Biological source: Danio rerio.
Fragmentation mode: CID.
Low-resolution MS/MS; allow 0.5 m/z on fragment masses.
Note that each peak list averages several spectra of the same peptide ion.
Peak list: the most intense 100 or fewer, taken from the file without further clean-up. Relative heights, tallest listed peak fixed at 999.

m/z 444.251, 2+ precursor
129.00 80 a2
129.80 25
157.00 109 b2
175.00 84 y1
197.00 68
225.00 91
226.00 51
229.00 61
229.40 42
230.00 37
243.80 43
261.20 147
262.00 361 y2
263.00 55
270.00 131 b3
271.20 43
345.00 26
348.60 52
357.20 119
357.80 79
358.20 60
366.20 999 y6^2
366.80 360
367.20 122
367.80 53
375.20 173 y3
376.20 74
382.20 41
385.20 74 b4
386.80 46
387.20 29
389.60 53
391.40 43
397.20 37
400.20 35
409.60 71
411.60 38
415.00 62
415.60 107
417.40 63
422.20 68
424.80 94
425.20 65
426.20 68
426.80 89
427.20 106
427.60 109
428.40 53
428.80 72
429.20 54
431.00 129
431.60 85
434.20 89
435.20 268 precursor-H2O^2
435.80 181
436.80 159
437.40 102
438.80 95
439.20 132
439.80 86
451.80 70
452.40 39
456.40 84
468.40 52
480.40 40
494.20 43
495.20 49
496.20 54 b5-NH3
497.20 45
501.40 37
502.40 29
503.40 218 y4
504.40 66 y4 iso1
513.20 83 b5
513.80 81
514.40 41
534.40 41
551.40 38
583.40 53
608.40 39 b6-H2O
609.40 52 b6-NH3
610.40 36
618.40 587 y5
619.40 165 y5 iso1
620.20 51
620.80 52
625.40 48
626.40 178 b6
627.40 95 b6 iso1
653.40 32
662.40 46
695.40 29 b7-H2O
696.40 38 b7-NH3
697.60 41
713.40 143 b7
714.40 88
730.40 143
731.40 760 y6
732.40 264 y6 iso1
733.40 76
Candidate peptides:
#1 GVLDQISR [0.99]
Modifications: none; Calculated monoisotopic mass: 886.4872 Da; Order not fixed by the main ion series: G1-V2